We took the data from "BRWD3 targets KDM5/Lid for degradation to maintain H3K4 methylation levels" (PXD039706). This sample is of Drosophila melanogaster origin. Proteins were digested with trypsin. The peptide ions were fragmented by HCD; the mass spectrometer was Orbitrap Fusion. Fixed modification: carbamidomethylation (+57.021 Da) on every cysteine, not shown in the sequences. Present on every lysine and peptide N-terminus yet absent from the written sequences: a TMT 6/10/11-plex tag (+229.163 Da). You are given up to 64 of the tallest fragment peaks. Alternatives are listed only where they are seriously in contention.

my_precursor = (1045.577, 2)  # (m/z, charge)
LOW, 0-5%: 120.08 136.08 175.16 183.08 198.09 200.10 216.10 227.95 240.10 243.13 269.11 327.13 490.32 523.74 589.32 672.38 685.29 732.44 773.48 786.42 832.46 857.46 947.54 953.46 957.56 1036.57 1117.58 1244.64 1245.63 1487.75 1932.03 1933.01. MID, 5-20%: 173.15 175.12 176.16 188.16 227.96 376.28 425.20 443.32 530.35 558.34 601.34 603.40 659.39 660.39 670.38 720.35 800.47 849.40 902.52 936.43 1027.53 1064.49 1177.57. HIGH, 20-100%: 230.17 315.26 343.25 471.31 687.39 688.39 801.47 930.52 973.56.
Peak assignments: [(230.17, "cleaved tag"), (315.26, "a1"), (343.25, "b1"), (376.28, "y1"), (490.32, "y2"), (601.34, "b3"), (603.40, "y3"), (672.38, "b4"), (732.44, "y4"), (786.42, "b6"), (857.46, "b7"), (1027.53, "b9-18"), (1036.57, "parent-17^2"), (1244.64, "b11"), (1245.63, "b11 iso1")]
Interpretation: LEEAGGATSAQIELNK isolated at M+1 (tentative); else LEEAGGATSAQ[+0.9840]IELNK (speculative)
Either deamidation, or the instrument picked a heavier isotope.